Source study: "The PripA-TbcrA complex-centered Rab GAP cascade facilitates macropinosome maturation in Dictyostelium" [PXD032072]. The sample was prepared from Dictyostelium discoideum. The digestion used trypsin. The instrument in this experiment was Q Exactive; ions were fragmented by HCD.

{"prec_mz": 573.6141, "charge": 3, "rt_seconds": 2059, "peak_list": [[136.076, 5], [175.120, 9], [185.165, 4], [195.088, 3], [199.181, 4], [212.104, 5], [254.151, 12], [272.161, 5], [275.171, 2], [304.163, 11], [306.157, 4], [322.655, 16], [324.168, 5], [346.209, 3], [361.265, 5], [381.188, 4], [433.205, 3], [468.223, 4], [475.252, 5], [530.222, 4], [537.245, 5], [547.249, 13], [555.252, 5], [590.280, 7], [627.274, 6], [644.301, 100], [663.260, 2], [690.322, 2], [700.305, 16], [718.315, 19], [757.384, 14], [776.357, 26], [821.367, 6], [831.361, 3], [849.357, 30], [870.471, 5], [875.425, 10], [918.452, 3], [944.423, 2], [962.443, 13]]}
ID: SVHGSSYMLLPNEER
How sure: 99%
Mass error: +6.5 ppm
Explained intensity: 77%
Backbone bonds with an ion: 12 of 14
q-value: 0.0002
Protein: Major vault protein beta (mvpB, P54659)
Position in protein: 409-423
Protein's organism: Dictyostelium discoideum
Order not fixed by the main ion series: S1-H3
Ions assigned: imm Y (136.08) | y1 (175.12) | internal-HG (195.09) | internal-PN (212.10) | y2 (304.16) | b3-H2O (306.16) | y5²⁺ (322.66) | b3 (324.17) | b4 (381.19) | y3 (433.21) | b5 (468.22) | y4-NH3 (530.22) | b6-H2O (537.25) | y4 (547.25) | b6 (555.25) | y5-NH3 (627.27) | y5 (644.30) | a7 (690.32) | b7-H2O (700.31) | b7 (718.32) | y6 (757.38) | a8 (821.37) | b8 (849.36) | y7 (870.47) | b9-H2O (944.42) | b9 (962.44)